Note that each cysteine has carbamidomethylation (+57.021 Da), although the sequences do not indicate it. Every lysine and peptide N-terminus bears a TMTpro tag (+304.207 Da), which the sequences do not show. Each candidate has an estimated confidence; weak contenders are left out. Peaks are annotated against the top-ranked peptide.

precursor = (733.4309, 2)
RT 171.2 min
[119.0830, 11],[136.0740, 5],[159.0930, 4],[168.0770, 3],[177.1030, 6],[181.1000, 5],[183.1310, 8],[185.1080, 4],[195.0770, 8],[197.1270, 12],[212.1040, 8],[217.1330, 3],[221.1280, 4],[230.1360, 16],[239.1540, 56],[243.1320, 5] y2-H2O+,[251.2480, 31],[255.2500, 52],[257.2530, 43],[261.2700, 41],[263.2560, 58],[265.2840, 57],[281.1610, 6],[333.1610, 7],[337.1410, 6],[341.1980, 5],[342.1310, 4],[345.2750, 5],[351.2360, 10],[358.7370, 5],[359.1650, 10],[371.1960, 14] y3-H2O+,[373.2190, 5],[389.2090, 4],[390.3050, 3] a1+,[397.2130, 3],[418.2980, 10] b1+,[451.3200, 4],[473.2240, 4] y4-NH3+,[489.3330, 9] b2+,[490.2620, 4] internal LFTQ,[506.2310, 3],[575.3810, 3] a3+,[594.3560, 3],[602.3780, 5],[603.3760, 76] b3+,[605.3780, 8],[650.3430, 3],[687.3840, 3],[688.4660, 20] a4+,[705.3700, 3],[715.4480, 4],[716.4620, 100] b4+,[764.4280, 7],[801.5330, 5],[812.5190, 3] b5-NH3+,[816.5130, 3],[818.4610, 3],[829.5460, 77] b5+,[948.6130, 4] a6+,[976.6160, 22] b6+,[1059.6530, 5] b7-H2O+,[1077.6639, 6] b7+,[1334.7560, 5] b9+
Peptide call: LANILFTQEL (confident)
Modifications: only the fixed ones
Chemical formula: C62[13C]7H113N13[15N]2O19
Calculated monoisotopic mass: 1464.8513 Da
Error: -2.7 ppm
Cleavages seen: 8 of 9
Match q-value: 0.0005
Cleavage: one end was not made by the enzyme
Residues whose order the peaks leave open: Q8-E9

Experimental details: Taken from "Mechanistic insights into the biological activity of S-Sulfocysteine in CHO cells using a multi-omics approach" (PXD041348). Sample origin: Cricetulus griseus. Enzymatic digestion was performed using trypsin. Analysis was carried out on timsTOF Pro.